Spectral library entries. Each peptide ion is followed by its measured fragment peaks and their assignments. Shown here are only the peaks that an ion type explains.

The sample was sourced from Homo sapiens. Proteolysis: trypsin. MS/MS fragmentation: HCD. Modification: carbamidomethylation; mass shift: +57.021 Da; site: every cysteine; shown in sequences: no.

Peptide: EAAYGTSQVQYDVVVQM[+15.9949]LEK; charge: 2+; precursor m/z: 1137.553
BEGIN PEAKS
| 136.08 | 450 | [imm Y]
| 147.11 | 111 | [y1]
| 159.08 | 75 | [internal GT]
| 201.09 | 200 | [b2]
| 207.11 | 45 | [internal AY-CO]
| 216.10 | 119 | [internal SQ]
| 235.11 | 43 | [internal AY]
| 254.11 | 141 | [b3-H2O]
| 258.14 | 100 | [y2-H2O]
| 272.12 | 618 | [b3]
| 276.15 | 133 | [y2]
| 292.13 | 46 | [internal QY]
| 304.13 | 81 | [internal YGT-H2O]
| 315.17 | 44 | [internal SQV]
| 322.14 | 80 | [internal YGT]
| 375.17 | 145 | [internal VQM[+15.9949]]
| 389.24 | 208 | [y3]
| 390.17 | 87 | [internal M[+15.9949]LE]
| 407.19 | 161 | [a4]
| 417.18 | 156 | [b4-H2O]
| 435.19 | 86 | [b4]
| 464.21 | 96 | [a5]
| 472.27 | 152 | [y4-CH4SO]
| 492.21 | 174 | [b5]
| 518.23 | 79 | [internal QM[+15.9949]LE]
| 536.27 | 433 | [y4]
| 575.25 | 513 | [b6-H2O]
| 593.26 | 143 | [b6]
| 600.34 | 139 | [y5-CH4SO]
| 647.31 | 243 | [y5-NH3]
| 662.28 | 191 | [b7-H2O]
| 664.33 | 924 | [y5]
| 699.41 | 240 | [y6-CH4SO]
| 763.40 | 885 | [y6]
| 790.33 | 205 | [b8-H2O]
| 798.47 | 183 | [y7-CH4SO]
| 808.34 | 216 | [b8]
| 862.47 | 683 | [y7]
| 889.40 | 477 | [b9-H2O]
| 897.54 | 87 | [y8-CH4SO]
| 907.41 | 311 | [b9]
| 961.54 | 295 | [y8]
| 1002.00 | 156 | [y17++]
| 1012.57 | 187 | [y9-CH4SO]
| 1035.48 | 122 | [b10]
| 1076.56 | 613 | [y9]
| 1175.63 | 250 | [y10-CH4SO]
| 1180.52 | 112 | [b11-H2O]
| 1239.63 | 781 | [y10]
| 1303.69 | 343 | [y11-CH4SO]
| 1349.67 | 101 | [y11-H2O]
| 1350.66 | 332 | [y11-NH3]
| 1367.68 | 1000 | [y11]
| 1402.75 | 231 | [y12-CH4SO]
| 1412.64 | 43 | [b13]
| 1466.76 | 740 | [y12]
| 1577.79 | 44 | [y13-NH3]
| 1594.82 | 223 | [y13]
| 1617.84 | 81 | [y14-CH4SO]
| 1618.84 | 128 | [y14-CH4SO iso1]
| 1664.83 | 43 | [y14-NH3]
| 1681.85 | 324 | [y14]
END PEAKS
Estimated confidence: near certain

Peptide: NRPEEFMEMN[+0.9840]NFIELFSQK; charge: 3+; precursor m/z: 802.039
BEGIN PEAKS
| 120.08 | 375 | [imm F]
| 129.10 | 60 | [y1-H2O]
| 147.11 | 98 | [y1]
| 199.11 | 28 | [internal PE-CO]
| 202.08 | 56 | [internal N[+0.9840]N-CO]
| 216.10 | 28 | [internal SQ]
| 227.10 | 36 | [internal PE]
| 230.08 | 163 | [internal N[+0.9840]N]
| 233.10 | 35 | [internal ME-CO]
| 243.14 | 99 | [internal IE]
| 251.12 | 44 | [internal FM-CO]
| 254.12 | 105 | [b2-NH3]
| 257.16 | 26 | [y2-H2O]
| 258.15 | 57 | [y2-NH3]
| 261.09 | 118 | [internal ME]
| 271.15 | 148 | [b2]
| 275.17 | 49 | [y2]
| 279.12 | 28 | [internal FM]
| 361.12 | 108 | [internal MN[+0.9840]N]
| 362.20 | 411 | [y3]
| 377.14 | 37 | [internal N[+0.9840]NF]
| 387.18 | 45 | [b6++]
| 390.20 | 35 | [internal FIE]
| 408.16 | 46 | [internal EFM]
| 452.71 | 63 | [b7++]
| 490.16 | 35 | [internal EMN[+0.9840]N]
| 497.25 | 51 | [b4]
| 508.72 | 46 | [b8-NH3++]
| 509.28 | 376 | [y4]
| 517.22 | 160 | [b8++]
| 582.75 | 37 | [b9++]
| 622.36 | 367 | [y5]
| 626.29 | 426 | [b5]
| 686.33 | 31 | [y11++]
| 686.84 | 39 | [y11++ iso1]
| 697.28 | 43 | [b11++]
| 733.38 | 119 | [y6-H2O]
| 745.36 | 112 | [a6]
| 751.40 | 708 | [y6]
| 770.81 | 158 | [b12++]
| 773.36 | 680 | [b6]
| 864.49 | 515 | [y7]
| 904.40 | 524 | [b7]
| 1005.45 | 165 | [a8]
| 1011.55 | 401 | [y8]
| 1033.44 | 1000 | [b8]
| 1125.59 | 51 | [y9]
| 1164.49 | 287 | [b9]
| 1223.62 | 100 | [y10-NH3]
| 1240.63 | 513 | [y10]
| 1279.53 | 59 | [b10]
| 1371.66 | 195 | [y11]
| 1393.57 | 64 | [b11]
END PEAKS
Estimated confidence: very likely
Runners-up: NRPEEFMEMNN[+0.9840]FIELFSQK (long shot)

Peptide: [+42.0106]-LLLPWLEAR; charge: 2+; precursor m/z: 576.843
BEGIN PEAKS
| 128.11 | 165 | [a1]
| 175.12 | 22 | [y1]
| 241.19 | 396 | [a2]
| 246.16 | 35 | [y2]
| 251.17 | 22 | [b2-H2O]
| 256.14 | 34 | [internal PW-CO]
| 269.19 | 383 | [b2]
| 284.14 | 35 | [internal PW]
| 375.20 | 19 | [y3]
| 382.27 | 23 | [b3]
| 386.21 | 257 | [y6++]
| 397.22 | 17 | [internal LPW]
| 442.75 | 20 | [y7++]
| 488.28 | 72 | [y4]
| 674.36 | 99 | [y5]
| 754.39 | 23 | [y6-NH3]
| 771.41 | 1000 | [y6]
| 884.50 | 263 | [y7]
| 997.58 | 39 | [y8]
END PEAKS
Estimated confidence: near certain

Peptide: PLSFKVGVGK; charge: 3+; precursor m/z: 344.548
BEGIN PEAKS
| 120.08 | 415 | [imm F]
| 129.10 | 1000 | [y1-H2O]
| 130.09 | 105 | [y1-NH3]
| 147.11 | 208 | [y1]
| 183.15 | 492 | [a2]
| 186.12 | 152 | [y2-H2O]
| 204.13 | 425 | [y2]
| 211.14 | 177 | [b2]
| 280.17 | 95 | [b3-H2O]
| 298.18 | 160 | [b3]
| 303.20 | 31 | [y3]
| 360.22 | 448 | [y4]
| 367.73 | 31 | [y7++]
| 384.26 | 30 | [internal KVGV]
| 411.25 | 162 | [y8++]
| 445.25 | 31 | [b4]
| 459.29 | 269 | [y5]
| 462.27 | 137 | [internal SFKV]
| 467.79 | 50 | [y9++]
| 573.34 | 44 | [b5]
| 587.39 | 179 | [y6]
| 734.46 | 108 | [y7]
| 821.49 | 90 | [y8]
END PEAKS
Estimated confidence: near certain